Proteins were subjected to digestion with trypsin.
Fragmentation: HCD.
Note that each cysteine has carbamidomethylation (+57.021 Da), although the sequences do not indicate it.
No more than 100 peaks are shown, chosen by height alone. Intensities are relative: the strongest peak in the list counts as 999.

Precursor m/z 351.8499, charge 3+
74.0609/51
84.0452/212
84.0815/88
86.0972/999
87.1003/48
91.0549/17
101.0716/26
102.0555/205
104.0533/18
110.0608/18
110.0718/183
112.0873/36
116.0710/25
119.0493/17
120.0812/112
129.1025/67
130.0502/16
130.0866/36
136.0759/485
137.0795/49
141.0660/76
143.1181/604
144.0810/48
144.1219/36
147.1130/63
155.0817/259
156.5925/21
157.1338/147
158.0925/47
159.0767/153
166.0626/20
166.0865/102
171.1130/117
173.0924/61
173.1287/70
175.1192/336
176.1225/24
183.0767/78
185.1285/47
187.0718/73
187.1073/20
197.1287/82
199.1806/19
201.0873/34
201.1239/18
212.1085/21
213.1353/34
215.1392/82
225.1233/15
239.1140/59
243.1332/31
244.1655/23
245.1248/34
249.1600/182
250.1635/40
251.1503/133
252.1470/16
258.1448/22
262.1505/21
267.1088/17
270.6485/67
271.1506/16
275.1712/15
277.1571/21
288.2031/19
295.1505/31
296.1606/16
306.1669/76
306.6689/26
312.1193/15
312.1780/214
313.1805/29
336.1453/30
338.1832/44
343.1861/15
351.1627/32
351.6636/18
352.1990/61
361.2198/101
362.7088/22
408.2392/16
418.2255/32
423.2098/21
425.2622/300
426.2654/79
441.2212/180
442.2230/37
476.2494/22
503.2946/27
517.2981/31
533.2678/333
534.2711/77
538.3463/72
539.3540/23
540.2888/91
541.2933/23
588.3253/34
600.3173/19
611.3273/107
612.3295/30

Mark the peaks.
175.1192: y1 | 312.1780: y2 | 156.5925: y2^2+ | 441.2212: y3 | 540.2888: y4 | 270.6485: y4^2+ | 611.3273: y5 | 306.1669: y5^2+ | 362.7088: y6^2+ | 201.0873: b2 | 158.0925: y1-NH3 | 295.1505: y2-NH3 | 423.2098: y3-H2O | 212.1085: y3-H2O^2+ | 418.2255: y7-H2O^2+ | 183.0767: b2-H2O | 312.1193: b3-H2O | 102.0555: a1 | 173.0924: a2 | 84.0452: imm E-H2O | 86.0972: imm L/I | 110.0718: imm H | 112.0873: imm R-NH3 | 87.1003: imm L/I iso1 | 176.1225: y1 iso1 | 271.1506: y4^2+ iso1 | 306.6689: y5^2+ iso1 | 313.1805: y2 iso1 | 442.2230: y3 iso1 | 541.2933: y4 iso1 | 612.3295: y5 iso1

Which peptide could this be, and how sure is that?
EAELAVEHR
Reliability: 0.99

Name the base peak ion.
m/z 86.0972 is identified as imm L/I, representing the immonium ion of leucine or isoleucine.

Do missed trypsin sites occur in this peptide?
None present.

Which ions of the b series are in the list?
b2.

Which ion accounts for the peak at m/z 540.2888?
m/z 540.2888 represents y4, namely the last 4 residues (VEHR), charge 1+.